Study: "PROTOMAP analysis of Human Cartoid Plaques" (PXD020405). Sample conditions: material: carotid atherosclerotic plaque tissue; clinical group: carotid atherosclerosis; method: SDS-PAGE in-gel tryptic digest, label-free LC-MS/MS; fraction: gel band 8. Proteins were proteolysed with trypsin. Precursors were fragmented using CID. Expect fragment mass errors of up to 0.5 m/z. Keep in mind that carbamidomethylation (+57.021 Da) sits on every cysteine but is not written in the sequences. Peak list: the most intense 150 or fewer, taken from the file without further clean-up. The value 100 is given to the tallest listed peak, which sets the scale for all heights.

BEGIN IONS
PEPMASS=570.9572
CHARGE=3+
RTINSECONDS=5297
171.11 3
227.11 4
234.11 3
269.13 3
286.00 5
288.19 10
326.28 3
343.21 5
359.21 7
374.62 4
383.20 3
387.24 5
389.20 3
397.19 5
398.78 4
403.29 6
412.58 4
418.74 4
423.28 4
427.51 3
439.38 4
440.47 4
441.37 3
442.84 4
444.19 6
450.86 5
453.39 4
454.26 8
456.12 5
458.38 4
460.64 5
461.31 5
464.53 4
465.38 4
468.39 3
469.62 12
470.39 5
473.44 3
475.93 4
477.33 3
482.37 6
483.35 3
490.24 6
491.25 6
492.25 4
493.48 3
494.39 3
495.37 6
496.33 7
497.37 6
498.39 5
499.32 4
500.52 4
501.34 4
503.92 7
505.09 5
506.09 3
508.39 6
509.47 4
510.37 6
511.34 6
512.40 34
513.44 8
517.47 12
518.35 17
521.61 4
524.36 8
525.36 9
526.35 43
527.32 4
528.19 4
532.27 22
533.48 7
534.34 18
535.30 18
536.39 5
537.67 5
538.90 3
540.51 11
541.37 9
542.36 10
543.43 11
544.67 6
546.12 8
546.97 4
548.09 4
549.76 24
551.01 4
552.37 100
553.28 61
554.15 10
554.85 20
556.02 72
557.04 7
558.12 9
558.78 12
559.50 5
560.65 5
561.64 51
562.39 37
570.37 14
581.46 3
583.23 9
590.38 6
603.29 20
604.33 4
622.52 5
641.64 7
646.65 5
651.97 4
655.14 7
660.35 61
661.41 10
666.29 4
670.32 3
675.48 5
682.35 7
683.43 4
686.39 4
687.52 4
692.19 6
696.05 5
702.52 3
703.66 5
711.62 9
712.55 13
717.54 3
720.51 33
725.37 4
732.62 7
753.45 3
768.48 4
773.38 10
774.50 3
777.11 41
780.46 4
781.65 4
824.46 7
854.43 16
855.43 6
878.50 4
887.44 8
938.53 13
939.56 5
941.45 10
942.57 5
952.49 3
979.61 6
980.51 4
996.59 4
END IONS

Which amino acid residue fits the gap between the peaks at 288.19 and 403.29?
The step is 115.10; aspartate (D) has residue mass 115.03 and matches it.

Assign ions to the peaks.
288.19 = y_2 +LR; 403.29 = y_3 +D; 532.27 = y_4 +E; 603.29 = y_5 +A; 660.35 = y_6 +G; 773.38 = y_7 +I; 887.44 = y_8 +N; 543.43 = y_10++ +VV; 720.51 = y_13++ +GCH; 777.11 = y_14++ +I; 725.37 = b_7; 824.46 = b_8 +V; 938.53 = b_9 +N; 469.62 = b_9++; 526.35 = b_10++ +I; 554.85 = b_11++ +G; 712.55 = b_14++ +AED; 534.34 = y_10-H2O++; 517.47 = b_10-H2O++; 604.33 = y_5 13C; 661.41 = y_6 13C; 774.50 = y_7 13C; 939.56 = b_9 13C

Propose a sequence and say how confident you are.
SAIGCHVVNIGAEDLR (99%)

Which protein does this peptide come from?
Plastin-3 (PLS3, P13797), residues 205 to 220.

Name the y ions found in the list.
y2, y3, y4, y5, y6, y7, y8, y10, y13 and y14.